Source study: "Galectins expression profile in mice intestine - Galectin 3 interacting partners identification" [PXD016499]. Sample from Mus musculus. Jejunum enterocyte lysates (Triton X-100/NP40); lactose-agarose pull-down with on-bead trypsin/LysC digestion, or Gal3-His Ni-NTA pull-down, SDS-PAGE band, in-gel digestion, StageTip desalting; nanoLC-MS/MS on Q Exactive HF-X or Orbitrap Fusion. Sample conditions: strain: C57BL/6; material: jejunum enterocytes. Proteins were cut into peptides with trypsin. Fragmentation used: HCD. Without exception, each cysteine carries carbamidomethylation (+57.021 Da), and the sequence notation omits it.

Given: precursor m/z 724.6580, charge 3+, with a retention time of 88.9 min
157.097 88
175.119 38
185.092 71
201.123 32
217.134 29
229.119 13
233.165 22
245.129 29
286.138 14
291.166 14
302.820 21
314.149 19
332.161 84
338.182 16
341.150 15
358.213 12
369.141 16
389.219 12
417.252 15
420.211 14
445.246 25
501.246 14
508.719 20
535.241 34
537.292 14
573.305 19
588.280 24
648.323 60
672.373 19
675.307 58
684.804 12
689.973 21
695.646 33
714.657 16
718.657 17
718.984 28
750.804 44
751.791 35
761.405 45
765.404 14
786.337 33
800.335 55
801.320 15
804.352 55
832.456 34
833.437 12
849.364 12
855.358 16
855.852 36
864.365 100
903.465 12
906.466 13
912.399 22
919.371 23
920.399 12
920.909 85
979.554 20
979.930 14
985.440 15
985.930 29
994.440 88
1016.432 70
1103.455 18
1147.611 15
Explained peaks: no assignments
Best candidate: unassigned
Precursor neutral mass: 2170.952 Da